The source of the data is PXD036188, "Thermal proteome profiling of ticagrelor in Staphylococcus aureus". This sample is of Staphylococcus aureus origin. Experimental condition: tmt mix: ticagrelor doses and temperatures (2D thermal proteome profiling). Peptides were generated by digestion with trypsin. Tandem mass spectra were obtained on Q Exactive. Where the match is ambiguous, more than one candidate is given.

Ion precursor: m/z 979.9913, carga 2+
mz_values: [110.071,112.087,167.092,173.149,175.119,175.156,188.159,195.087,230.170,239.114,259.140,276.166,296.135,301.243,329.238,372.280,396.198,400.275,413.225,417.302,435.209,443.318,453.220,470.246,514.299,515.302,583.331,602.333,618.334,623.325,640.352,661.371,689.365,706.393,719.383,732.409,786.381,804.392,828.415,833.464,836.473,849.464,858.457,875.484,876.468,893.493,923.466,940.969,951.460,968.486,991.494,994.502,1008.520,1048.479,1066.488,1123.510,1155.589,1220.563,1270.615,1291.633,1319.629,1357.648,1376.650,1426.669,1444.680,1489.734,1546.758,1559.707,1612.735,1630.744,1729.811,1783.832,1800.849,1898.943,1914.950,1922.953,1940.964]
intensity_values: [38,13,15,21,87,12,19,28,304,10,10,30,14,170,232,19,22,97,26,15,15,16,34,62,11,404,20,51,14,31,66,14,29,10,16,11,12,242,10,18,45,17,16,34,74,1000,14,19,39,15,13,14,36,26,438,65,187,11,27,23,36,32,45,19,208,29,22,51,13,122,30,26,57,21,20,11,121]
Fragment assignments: 110.071: immonium H, 112.087: immonium R-17, 167.092: internal GH-28, 175.119: y1, 195.087: internal GH, 230.170: whole tag, 239.114: internal HT, 259.140: y2-17, 276.166: y2, 296.135: internal GHT, 301.243: a1, 329.238: b1, 372.280: a2, 396.198: y3-17, 400.275: b2, 413.225: y3, 453.220: y4-17, 470.246: y4, 515.302: b3, 583.331: y5, 602.333: b4, 623.325: y6-17, 640.352: y6, 661.371: a5, 689.365: b5, 786.381: b6-18, 804.392: b6, 836.473: y8, 875.484: y9-18, 876.468: y9-17, 893.493: y9, 923.466: a7, 951.460: b7, 991.494: y10-17, 1008.520: y10, 1048.479: b8-18, 1066.488: b8, 1123.510: b9, 1155.589: y11, 1220.563: b10, 1270.615: y12, 1291.633: a11, 1319.629: b11, 1357.648: y13, 1376.650: b12, 1426.669: y14-18, 1444.680: y14, 1489.734: b13, 1546.758: b14, 1559.707: y15, 1612.735: y16-18, 1630.744: y16
Assignment: [TMT6plex]-VADSSDFDGPVGIGHTR
Estimated probability: 99%
PTMs: a TMT 6/10/11-plex tag on the N-terminus
Formula: C81[13C]4H132N23[15N]O29
Error: -0.8 ppm
Bond coverage: 16 of 16
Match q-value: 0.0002
Species: Staphylococcus aureus
Measured neutral mass: 1957.968 Da